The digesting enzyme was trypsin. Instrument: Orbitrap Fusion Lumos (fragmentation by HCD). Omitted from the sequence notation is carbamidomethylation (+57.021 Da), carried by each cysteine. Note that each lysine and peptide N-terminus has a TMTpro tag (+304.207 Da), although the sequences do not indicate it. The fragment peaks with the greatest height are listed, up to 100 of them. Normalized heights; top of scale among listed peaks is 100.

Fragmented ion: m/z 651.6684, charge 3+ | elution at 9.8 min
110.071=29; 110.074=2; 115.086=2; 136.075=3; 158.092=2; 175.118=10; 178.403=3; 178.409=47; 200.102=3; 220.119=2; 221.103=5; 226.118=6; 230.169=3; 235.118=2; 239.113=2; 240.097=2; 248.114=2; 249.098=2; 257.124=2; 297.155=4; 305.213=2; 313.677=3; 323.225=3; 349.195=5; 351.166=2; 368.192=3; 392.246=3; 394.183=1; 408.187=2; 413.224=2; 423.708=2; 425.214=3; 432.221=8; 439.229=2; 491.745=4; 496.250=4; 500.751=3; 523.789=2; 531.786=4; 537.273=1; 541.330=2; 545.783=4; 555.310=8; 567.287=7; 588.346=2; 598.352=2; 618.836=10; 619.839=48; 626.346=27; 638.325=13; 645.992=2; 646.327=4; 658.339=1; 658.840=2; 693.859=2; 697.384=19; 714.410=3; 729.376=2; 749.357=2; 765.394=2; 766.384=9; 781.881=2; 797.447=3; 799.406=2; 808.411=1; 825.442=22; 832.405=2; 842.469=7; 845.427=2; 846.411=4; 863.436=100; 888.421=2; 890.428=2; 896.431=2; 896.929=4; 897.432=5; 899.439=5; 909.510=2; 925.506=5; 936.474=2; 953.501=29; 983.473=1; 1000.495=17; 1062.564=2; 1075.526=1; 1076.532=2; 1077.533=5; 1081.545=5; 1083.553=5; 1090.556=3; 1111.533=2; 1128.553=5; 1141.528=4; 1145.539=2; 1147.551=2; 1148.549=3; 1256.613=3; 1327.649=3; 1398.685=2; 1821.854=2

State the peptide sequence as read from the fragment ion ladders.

A neutral mass of 1951.983 Da follows from the precursor at m/z 651.6684 with charge 3+.

y ions, from the C-terminus, starting at water plus a proton (19.018):
y1 175.118: +156.100 = R
y3 425.214: +250.096 = a mass that would fit S + Y
y4 496.250: +71.036 = A
y5 567.287: +71.037 = A
y6 638.325: +71.038 = A
y7 766.384: +128.059 = Q
y8 863.436: +97.052 = P
y9 1000.495: +137.059 = H
y10 1128.553: +128.058 = Q
y11 1256.613: +128.060 = Q
y12 1327.649: +71.036 = A
y13 1398.685: +71.036 = A
Gap between the last y ion and the whole peptide (MH+): 554.31 = a mass that would fit S + Y, after taking off the terminal +304.21

b ions read from the N-terminal end; the starting point is a proton (1.007):
b1 392.246: +391.239 = S with the terminal +304.21
b2 555.310: +163.064 = Y
b3 626.346: +71.036 = A
b4 697.384: +71.038 = A
b5 825.442: +128.058 = Q
b6 953.501: +128.059 = Q
b7 1090.556: +137.055 = H

The steps fix SYAAQQHPQAAA{250.096}R, where a mass stands for residues that they leave open.

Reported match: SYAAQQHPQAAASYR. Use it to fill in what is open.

SY accounts for the 250.096 gap (calc. 250.095).
The whole peptide comes to 1951.983 Da, against 1951.983 measured.

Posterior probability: 99%
Marked peaks: 110.071 [immonium H], 136.075 [immonium Y], 158.092 [y1-NH3], 175.118 [y1], 200.102 [AQ internal], 226.118 [PQ internal], 235.118 [HP internal], 257.124 [QQ internal], 297.155 [PQA internal], 305.213 [tag ion], 368.192 [PQAA internal], 392.246 [b1], 394.183 [QQH internal], 408.187 [y3-NH3], 423.708 [y8-NH3 2+], 425.214 [y3], 432.221 [y8 2+], 439.229 [PQAAA internal], 491.745 [y9-H2O 2+], 496.250 [y4], 500.751 [y9 2+], 537.273 [b7-NH3 2+], 545.783 [b7 2+], 555.310 [b2], 567.287 [y5], 598.352 [a3], 626.346 [b3], 638.325 [y6], 645.992 [precursor-NH3 3+], 646.327 [precursor-NH3 3+ isotope], 658.339 [b9 2+], 658.840 [b9 2+ isotope], 693.859 [b10 2+], 697.384 [b4], 729.376 [b11 2+], 749.357 [y7-NH3], 766.384 [y7], 797.447 [a5], 799.406 [b13-H2O 2+], 808.411 [b13 2+], 825.442 [b5], 845.427 [y8-H2O], 846.411 [y8-NH3], 863.436 [y8], 925.506 [a6], 936.474 [b6-NH3], 953.501 [b6], 983.473 [y9-NH3], 1000.495 [y9], 1062.564 [a7], 1090.556 [b7], 1111.533 [y10-NH3], 1128.553 [y10], 1256.613 [y11], 1327.649 [y12], 1398.685 [y13]